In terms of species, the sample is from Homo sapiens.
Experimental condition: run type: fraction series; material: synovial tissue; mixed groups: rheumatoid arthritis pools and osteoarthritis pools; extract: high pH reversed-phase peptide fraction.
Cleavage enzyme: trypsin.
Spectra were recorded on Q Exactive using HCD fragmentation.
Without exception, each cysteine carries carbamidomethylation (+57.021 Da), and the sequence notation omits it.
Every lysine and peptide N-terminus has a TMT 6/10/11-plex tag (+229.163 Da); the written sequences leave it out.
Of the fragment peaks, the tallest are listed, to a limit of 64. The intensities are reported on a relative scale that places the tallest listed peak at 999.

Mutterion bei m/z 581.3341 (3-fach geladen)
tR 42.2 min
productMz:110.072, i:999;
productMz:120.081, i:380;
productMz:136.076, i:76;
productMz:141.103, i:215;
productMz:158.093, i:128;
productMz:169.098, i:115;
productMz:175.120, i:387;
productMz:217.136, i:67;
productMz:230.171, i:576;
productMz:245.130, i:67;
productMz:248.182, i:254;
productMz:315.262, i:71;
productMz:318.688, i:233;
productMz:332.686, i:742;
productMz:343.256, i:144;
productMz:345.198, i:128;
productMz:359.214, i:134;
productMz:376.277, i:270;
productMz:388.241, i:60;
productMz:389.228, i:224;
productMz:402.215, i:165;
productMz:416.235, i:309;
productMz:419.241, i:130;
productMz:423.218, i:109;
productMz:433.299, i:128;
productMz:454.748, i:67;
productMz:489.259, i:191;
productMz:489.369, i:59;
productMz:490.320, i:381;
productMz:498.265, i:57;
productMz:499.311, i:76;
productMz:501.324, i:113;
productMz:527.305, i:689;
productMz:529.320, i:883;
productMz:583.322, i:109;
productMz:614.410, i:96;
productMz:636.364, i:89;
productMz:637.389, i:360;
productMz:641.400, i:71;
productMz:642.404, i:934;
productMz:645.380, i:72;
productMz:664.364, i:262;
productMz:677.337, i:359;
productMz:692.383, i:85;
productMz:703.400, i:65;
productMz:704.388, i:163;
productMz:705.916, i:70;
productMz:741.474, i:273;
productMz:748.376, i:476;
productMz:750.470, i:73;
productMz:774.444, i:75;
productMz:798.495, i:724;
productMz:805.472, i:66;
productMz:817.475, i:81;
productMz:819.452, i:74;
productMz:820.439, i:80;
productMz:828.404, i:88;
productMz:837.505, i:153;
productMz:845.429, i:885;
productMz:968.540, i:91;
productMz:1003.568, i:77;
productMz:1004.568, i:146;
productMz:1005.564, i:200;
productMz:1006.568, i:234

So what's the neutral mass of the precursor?
That works out to 1740.980 Da: (m/z − 1.00728) × 3.

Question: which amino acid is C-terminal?
Arginine, written R.

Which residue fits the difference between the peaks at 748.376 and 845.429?
A difference of 97.053 is observed; it matches proline (P), residue mass 97.053.

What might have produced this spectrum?
DALLVGVPAGSNPFR
P(correct): 99%

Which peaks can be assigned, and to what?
{"imm. F": 120.081, "internal PA-CO": 141.103, "y1-NH3": 158.093, "internal PA": 169.098, "y1": 175.120, "internal PF-CO": 217.136, "cleaved tag": 230.171, "internal PF": 245.130, "b1": 345.198, "a2": 388.241, "y3-NH3": 402.215, "b2": 416.235, "y3": 419.241, "y8++": 423.218, "a3": 501.324, "b3": 529.320, "a4": 614.410, "b4": 642.404, "y6": 677.337, "b5": 741.474, "y7": 748.376, "b6": 798.495, "y8-NH3": 828.404, "y8": 845.429}

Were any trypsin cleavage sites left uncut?
No missed cleavages.